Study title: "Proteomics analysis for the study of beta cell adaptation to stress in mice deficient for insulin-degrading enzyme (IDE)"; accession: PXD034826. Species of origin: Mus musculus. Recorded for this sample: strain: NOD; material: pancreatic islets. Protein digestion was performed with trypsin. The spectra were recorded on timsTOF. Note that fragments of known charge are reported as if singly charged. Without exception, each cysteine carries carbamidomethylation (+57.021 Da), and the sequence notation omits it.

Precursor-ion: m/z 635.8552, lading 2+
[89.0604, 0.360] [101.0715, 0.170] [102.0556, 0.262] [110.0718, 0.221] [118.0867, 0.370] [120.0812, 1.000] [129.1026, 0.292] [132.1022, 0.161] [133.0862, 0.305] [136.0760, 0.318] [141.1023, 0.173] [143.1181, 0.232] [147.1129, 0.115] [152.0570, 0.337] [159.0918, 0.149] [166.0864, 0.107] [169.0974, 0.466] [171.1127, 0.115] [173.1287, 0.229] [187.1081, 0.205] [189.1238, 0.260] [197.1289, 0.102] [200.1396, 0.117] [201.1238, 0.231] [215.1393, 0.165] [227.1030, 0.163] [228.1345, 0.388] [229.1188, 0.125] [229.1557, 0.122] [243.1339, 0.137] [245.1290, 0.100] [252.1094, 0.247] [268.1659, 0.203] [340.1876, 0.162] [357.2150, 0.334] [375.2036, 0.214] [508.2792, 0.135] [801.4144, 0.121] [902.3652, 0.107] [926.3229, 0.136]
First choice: LNFLSPELPAVA
Conf.: fair, 80%
Competing matches: anything else (speculative, 20%)
What each peak is: 102.06 (immonium E); 120.08 (immonium F); 171.11 (y2-H2O); 189.12 (y2); 200.14 (a2); 228.13 (b2); 268.17 (internal-PAV); 340.19 (internal-PEL); 357.22 (y4); 375.20 (b3); 508.28 (internal-PELPA); 801.41 (b7)